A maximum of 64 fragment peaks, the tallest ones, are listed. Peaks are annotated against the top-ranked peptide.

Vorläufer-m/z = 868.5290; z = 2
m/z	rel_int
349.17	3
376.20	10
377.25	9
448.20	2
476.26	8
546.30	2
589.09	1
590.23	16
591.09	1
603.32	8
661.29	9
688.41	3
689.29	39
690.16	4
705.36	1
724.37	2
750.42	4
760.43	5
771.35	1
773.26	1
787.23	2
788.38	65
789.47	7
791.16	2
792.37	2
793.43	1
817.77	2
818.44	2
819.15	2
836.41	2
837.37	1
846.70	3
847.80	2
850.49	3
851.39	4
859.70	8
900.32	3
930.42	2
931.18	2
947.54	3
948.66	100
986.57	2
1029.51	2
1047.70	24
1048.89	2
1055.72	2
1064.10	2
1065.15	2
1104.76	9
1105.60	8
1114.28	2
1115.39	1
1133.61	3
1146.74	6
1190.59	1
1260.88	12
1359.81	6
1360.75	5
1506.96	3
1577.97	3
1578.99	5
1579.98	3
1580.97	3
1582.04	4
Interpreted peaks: y1+ +K[+229.1629] (376.20) | y2+ +K[+42.0106] (546.30) | y3+ +G (603.32) | y4+ +F (750.42) | y5+ +T (851.39) | y6+ +P (948.66) | y7+ +V (1047.70) | y8+ +V (1146.74) | y9+ +N (1260.88) | y10+ +V (1359.81) | b2+ +[+229.1629]-FV (476.26) | b3+ +N (590.23) | b4+ +V (689.29) | b5+ +V (788.38) | b7+ +PT (986.57) | b8+ +F (1133.61) | b9+ +G (1190.59) | y6-H2O+ (930.42) | a1+ (349.17) | a2+ (448.20) | a4+ (661.29) | a5+ (760.43) | p-H2O++ (859.70) | b3+ M+1 (591.09) | b4+ M+1 (690.16) | b5+ M+1 (789.47) | y7+ M+1 (1048.89)
Interpretation: [+229.1629]-FVNVVPTFGK[+42.0106]K[+229.1629]
Confidence: secure
Precursor error: -0.2 ppm | Share of listed intensity explained: 77% | Source protein: Ubiquitin-like FUBI-ribosomal protein eS30 fusion protein (FAU, P62861) | Residues whose order the peaks leave open: none

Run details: The biological source of the sample is Homo sapiens. Experimental condition: material: cells; health: high grade serous ovarian cancer; extract: acetyl-lysine peptide enrichment (acetylome); multiplexed conditions: cell line pairs (platinum-sensitive and resistant), carboplatin 8 h, 24 h or vehicle, plus bridge channel. Digest: trypsin. Note that the data were acquired on Orbitrap Fusion with CID fragmentation. Expect fragment mass errors of up to 0.5 m/z.